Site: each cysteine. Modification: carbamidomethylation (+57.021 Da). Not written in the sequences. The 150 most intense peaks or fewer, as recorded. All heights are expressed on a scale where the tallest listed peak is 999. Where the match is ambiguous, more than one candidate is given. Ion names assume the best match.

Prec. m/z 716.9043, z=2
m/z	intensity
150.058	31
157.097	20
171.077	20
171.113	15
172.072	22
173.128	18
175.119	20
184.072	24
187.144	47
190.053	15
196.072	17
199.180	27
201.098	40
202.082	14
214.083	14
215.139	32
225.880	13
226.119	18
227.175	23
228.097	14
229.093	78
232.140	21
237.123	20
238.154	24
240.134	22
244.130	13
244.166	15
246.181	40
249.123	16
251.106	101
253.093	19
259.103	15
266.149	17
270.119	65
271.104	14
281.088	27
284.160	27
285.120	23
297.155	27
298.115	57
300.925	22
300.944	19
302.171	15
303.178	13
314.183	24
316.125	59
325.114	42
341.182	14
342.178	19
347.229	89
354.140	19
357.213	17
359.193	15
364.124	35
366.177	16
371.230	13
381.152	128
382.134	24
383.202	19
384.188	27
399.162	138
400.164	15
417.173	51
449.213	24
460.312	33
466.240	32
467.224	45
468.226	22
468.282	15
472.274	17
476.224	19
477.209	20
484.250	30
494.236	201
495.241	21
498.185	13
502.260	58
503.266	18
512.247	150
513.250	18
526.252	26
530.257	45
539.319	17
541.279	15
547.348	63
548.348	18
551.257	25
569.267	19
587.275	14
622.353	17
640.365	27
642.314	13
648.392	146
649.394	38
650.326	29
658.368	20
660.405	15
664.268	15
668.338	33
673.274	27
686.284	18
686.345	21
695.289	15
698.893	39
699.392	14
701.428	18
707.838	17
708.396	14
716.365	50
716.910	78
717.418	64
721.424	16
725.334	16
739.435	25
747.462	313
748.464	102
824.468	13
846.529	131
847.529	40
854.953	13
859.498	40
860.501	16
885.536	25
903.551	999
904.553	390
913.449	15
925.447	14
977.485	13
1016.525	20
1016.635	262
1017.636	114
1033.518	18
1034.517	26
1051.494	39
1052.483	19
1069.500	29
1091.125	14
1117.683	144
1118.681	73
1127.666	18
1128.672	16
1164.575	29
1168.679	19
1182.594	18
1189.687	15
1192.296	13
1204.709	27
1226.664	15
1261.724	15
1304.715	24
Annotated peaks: GV internal (157.097), IG internal (171.113), b3 (172.072), GGS-H2O internal (184.072), TI-CO internal (187.144), a4 (201.098), GGS internal (202.082), TI internal (215.139), b4 (229.093), y2 (246.181), GGGS internal (259.103), STI-H2O internal (284.160), b5-H2O (298.115), STI internal (302.171), b5 (316.125), y3 (347.229), GVVT internal (357.213), GSTI internal (359.193), TIGV internal (371.230), b6-H2O (399.162), b6-H2O iso1 (400.164), b6 (417.173), y4 (460.312), a7 (502.260), a7 iso1 (503.266), b7-H2O (512.247), b7-H2O iso1 (513.250), b7 (530.257), y5 (547.348), y5 iso1 (548.348), b8-H2O (569.267), b8 (587.275), y6 (648.392), y6 iso1 (649.394), b9-H2O (668.338), b9 (686.345), precursor-NH3^2 (708.396), y7 (747.462), y7 iso1 (748.464), y8 (846.529), y8 iso1 (847.529), y9-H2O (885.536), y9 (903.551), y9 iso1 (904.553), y10 (1016.635), y10 iso1 (1017.636), y11 (1117.683), y11 iso1 (1118.681), y12 (1204.709), y13 (1261.724)
Candidate peptides:
* GGGGSTIGVVTSLTVK	near certain, 99%
Modified residues: none | Molecular formula: C61H109N17O22 | Precursor error: +0.5 ppm | Bond coverage: 12 of 15 | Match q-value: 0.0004 | Residues the ladder does not order: V15-K16

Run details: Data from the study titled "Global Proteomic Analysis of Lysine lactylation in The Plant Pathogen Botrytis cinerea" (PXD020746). The sample: organism: Botrytis cinerea; strain: B05.10; material: mycelium; genotype: wild type; medium: YEPD; extract: anti-lactyllysine enriched tryptic peptides. The digestion used trypsin. The instrument was Q Exactive HF, and the fragmentation method was HCD.